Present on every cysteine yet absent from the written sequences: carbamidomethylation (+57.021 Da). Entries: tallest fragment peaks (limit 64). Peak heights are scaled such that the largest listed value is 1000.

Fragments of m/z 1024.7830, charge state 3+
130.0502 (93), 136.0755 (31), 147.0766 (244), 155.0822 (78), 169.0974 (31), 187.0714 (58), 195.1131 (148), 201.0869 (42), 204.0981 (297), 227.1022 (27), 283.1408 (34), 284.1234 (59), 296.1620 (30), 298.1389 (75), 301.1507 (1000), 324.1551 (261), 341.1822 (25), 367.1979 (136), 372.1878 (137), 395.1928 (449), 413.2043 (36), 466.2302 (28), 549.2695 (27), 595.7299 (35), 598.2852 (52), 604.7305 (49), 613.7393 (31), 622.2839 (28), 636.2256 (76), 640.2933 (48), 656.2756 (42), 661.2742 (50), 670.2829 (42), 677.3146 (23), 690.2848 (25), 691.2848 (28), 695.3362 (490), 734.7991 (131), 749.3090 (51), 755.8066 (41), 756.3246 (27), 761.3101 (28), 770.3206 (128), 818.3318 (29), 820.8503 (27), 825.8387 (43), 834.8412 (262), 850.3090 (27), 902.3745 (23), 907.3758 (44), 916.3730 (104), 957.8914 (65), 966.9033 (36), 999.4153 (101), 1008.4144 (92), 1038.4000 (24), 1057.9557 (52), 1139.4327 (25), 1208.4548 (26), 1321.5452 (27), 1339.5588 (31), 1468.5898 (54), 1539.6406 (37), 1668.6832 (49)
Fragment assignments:
147.0766 y(1)
204.0981 y(2)
301.1507 y(3)
372.1878 y(4)
598.2852 y(6)
695.3362 y(7)
690.2848 b(6)
850.3090 b(7)
1038.4000 b(9)
1139.4327 b(10)
613.7393 b(11)++
1339.5588 b(12)
670.2829 b(12)++
1468.5898 b(13)
734.7991 b(13)++
1539.6406 b(14)
770.3206 b(14)++
1668.6832 b(15)
834.8412 b(15)++
916.3730 b(16)++
966.9033 b(17)++
130.0502 y(1)-NH3
187.0714 y(2)-NH3
283.1408 y(3)-H2O
284.1234 y(3)-NH3
1208.4548 b(11)-H2O
604.7305 b(11)-H2O++
1321.5452 b(12)-H2O
661.2742 b(12)-H2O++
761.3101 b(14)-H2O++
825.8387 b(15)-H2O++
907.3758 b(16)-H2O++
957.8914 b(17)-H2O++
1008.4144 b(18)-H2O++
1057.9557 b(19)-H2O++
155.0822 internal-PG
169.0974 internal-AP
195.1131 internal-PP
201.0869 internal-EA
227.1022 internal-PE
298.1389 internal-PEA
324.1551 internal-PPE
395.1928 internal-APPE
549.2695 internal-PPEAPG
136.0755 Imm-Y
Ranked matches:
1) ASPHCHCSTTSLEAEYTTVSSAPPEAPGQ (confidence 99%)
Molecular formula: C127H194N36O49S2 | Mass error: +1.1 ppm | Intensity explained: 86% | Backbone bonds with an ion: 17 of 28 | Measured neutral mass: 3071.327 Da

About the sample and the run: Sample conditions: run type: standard. Tandem mass spectra were obtained by HCD. Origin: chemical peptide synthesis.